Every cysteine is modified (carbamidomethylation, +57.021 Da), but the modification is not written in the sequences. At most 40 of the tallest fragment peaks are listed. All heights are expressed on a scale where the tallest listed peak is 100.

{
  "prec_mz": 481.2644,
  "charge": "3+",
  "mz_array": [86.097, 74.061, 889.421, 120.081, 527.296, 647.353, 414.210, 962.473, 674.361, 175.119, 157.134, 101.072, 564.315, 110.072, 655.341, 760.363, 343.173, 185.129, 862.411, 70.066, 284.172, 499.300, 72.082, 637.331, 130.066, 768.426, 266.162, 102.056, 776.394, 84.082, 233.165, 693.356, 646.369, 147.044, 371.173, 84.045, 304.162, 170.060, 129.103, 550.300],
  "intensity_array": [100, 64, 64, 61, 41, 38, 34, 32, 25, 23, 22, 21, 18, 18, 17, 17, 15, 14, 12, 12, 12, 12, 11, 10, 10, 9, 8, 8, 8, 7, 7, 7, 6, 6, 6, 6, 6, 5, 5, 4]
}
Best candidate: RADAIFIEELHK (confident)
Mods: none
Backbone bonds with an ion: 7 of 11
Observed mass: 1440.771 Da
Residues the ladder does not order: R1-D3, E8-L10
Ions assigned: 74.061 = y_1(2+), 84.045 = Imm-E-H2O, 84.082 = Imm-K-NH3, 86.097 = Imm-L/I, 102.056 = Imm-E, 110.072 = Imm-H, 120.081 = Imm-F, 129.103 = y_1-H2O, 157.134 = AI-CO internal, 185.129 = AI internal, 266.162 = y_2-H2O, 284.172 = y_2, 343.173 = b_3, 414.210 = b_4, 499.300 = a_5, 527.296 = b_5, 637.331 = y_5-H2O, 646.369 = a_6, 655.341 = y_5, 674.361 = b_6, 768.426 = y_6

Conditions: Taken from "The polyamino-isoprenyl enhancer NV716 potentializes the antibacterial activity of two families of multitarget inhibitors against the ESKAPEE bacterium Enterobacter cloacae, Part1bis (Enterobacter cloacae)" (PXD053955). The specimen is from Enterobacter cloacae. The protein sample was treated with trypsin for digestion. The data come from Q Exactive Plus. Fragments with a clear isotope pattern were recalculated as singly charged ions.